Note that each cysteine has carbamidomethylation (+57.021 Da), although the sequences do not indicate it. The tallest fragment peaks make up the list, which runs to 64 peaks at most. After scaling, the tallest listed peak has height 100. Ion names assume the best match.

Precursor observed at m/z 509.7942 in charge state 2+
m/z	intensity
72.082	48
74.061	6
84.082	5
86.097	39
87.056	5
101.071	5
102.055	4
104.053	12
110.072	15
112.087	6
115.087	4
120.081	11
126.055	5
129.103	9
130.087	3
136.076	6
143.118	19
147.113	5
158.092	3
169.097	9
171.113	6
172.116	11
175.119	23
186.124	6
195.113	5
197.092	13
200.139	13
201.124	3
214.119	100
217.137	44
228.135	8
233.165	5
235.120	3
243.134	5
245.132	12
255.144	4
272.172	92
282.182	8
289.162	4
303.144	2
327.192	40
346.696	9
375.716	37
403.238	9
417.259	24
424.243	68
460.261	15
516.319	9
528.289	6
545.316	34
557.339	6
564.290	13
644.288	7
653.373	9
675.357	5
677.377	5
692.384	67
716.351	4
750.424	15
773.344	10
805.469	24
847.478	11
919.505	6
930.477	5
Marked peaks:
m/z 72.082: immonium V
m/z 84.082: immonium K-NH3
m/z 86.097: immonium L/I
m/z 87.056: immonium N
m/z 101.071: immonium Q
m/z 112.087: immonium R-NH3
m/z 120.081: immonium F
m/z 129.103: y1-H2O+
m/z 130.087: y1-NH3+
m/z 147.113: y1+
m/z 186.124: a2+
m/z 197.092: b2-NH3+
m/z 200.139: internal-NI-CO
m/z 214.119: b2+
m/z 228.135: internal-NI
m/z 346.696: y6++
m/z 403.238: y7++
m/z 417.259: y4+
m/z 460.261: y8++
m/z 528.289: y5-NH3+
m/z 545.316: y5+
m/z 675.357: y6-NH3+
m/z 692.384: y6+
m/z 805.469: y7+
m/z 919.505: y8+
Best candidate: VNIFQGGRK (confident)
Mods: none
Molecular formula: C45H75N15O12
Calculated monoisotopic mass: 1017.5720 Da
Precursor mass error: +1.8 ppm
Intensity explained: 46%
Cleavages seen: 6 of 8
Protein match: Glutathionylspermidine synthase pre-ATP-grasp-like domain-containing protein (FRAAL4660, Q0RGT4)
Position in protein: 435-443
Neutral mass: 1017.574 Da
Order not fixed by the main ion series: G6-R8

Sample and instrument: The sample comes from Frankia alni ACN14a. Recorded for this sample: strain: ACN14a. The digesting enzyme was trypsin. Mass spectrometer used: Q Exactive.